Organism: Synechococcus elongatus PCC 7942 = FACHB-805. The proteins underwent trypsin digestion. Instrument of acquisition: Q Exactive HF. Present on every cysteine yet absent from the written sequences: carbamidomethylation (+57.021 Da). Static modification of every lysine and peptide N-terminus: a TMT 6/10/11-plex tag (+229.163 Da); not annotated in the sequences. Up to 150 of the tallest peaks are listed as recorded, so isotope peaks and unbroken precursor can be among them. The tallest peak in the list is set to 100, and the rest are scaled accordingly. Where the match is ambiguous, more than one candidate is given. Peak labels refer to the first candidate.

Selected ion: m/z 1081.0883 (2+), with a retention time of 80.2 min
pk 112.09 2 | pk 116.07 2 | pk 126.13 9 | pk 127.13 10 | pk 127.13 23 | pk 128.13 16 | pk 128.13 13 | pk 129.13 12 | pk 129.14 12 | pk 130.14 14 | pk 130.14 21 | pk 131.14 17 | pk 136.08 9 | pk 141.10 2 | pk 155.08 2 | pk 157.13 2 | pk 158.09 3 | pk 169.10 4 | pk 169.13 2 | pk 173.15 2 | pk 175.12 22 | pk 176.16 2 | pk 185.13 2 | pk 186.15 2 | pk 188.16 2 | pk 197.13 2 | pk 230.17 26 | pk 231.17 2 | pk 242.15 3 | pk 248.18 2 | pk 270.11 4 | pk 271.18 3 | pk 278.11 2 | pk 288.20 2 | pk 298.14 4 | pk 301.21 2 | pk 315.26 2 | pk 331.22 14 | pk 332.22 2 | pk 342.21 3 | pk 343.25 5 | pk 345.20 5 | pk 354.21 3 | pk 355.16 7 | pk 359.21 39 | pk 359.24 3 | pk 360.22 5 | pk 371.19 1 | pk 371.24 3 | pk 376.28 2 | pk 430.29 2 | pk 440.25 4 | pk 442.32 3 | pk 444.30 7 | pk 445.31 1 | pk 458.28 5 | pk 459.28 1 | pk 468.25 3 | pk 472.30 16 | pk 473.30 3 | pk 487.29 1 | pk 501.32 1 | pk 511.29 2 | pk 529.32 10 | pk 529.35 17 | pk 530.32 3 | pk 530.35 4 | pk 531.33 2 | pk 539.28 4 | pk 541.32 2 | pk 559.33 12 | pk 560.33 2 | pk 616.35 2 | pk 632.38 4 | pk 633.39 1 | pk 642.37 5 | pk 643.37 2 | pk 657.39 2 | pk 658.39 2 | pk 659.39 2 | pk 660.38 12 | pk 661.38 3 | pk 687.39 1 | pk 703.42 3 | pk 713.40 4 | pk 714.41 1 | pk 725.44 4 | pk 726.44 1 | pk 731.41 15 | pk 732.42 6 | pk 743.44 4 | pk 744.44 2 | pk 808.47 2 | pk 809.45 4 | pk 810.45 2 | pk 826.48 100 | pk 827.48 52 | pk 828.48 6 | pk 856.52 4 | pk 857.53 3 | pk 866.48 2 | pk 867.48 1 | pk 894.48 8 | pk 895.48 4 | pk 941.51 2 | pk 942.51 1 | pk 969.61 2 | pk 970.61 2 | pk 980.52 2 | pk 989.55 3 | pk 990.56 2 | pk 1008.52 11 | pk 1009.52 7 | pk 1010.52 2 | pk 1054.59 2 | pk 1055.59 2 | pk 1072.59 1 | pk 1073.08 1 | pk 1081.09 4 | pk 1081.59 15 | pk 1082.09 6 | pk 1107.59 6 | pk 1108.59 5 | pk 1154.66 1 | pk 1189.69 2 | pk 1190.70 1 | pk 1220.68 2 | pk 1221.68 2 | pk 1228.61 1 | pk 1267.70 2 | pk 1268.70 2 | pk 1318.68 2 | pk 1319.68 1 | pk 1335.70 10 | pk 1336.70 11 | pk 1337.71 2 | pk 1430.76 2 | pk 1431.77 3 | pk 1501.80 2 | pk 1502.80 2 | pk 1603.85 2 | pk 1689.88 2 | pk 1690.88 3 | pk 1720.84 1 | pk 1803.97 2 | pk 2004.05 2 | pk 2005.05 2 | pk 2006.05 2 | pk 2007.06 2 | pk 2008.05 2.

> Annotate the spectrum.
175.12: y(1) +R; 288.20: y(2) +L; 359.24: y(3) +A; 529.35: y(5) +GI; 826.48: y(8) +PAE; 941.51: y(9) +D; 1054.59: y(10) +L; 1267.70: y(12) +NV; 1430.76: y(13) +Y; 1501.80: y(14) +A; 359.21: b(1) +E; 472.30: b(2) +I; 559.33: b(3) +S; 660.38: b(4) +T; 731.41: b(5) +A; 894.48: b(6) +Y; 1008.52: b(7) +N; 1107.59: b(8) +V; 1220.68: b(9) +L; 1335.70: b(10) +D; 158.09: y(1)-NH3; 271.18: y(2)-NH3; 342.21: y(3)-NH3; 808.47: y(8)-H2O; 809.45: y(8)-NH3; 541.32: b(3)-H2O; 642.37: b(4)-H2O; 713.40: b(5)-H2O; 1318.68: b(10)-NH3; 331.22: a(1); 444.30: a(2); 531.33: a(3); 632.38: a(4); 703.42: a(5); 866.48: a(6); 980.52: a(7); 1081.09: precursor^2; 141.10: internal-PA-CO; 157.13: internal-IA-CO; 169.10: internal-PA; 185.13: internal-IA; 242.15: internal-GIA; 278.11: internal-YN; 298.14: internal-PAE; 355.16: internal-PAEG; 371.19: internal-AEGI; 468.25: internal-PAEGI; 539.28: internal-PAEGIA; 112.09: imm. R-NH3; 136.08: imm. Y; 230.17: cleaved tag; 126.13: tag reporter; 127.13: tag reporter; 127.13: tag reporter; 128.13: tag reporter; 128.13: tag reporter; 129.13: tag reporter; 129.14: tag reporter; 130.14: tag reporter; 130.14: tag reporter; 131.14: tag reporter; 231.17: cleaved tag+i; 332.22: a(1)+i; 360.22: b(1)+i; 445.31: a(2)+i; 473.30: b(2)+i; 530.35: y(5)+i; 560.33: b(3)+i; 633.39: a(4)+i; 643.37: b(4)-H2O+i; 661.38: b(4)+i; 714.41: b(5)-H2O+i; 732.42: b(5)+i; 810.45: y(8)-NH3+i; 827.48: y(8)+i; 828.48: y(8)+2i; 867.48: a(6)+i; 895.48: b(6)+i; 942.51: y(9)+i; 1009.52: b(7)+i; 1010.52: b(7)+2i; 1055.59: y(10)+i; 1108.59: b(8)+i; 1221.68: b(9)+i; 1268.70: y(12)+i; 1319.68: b(10)-NH3+i; 1336.70: b(10)+i; 1337.71: b(10)+2i; 1431.77: y(13)+i; 1502.80: y(14)+i

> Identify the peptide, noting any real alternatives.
{"EISTAYNVLDPAEGIALR": 0.99}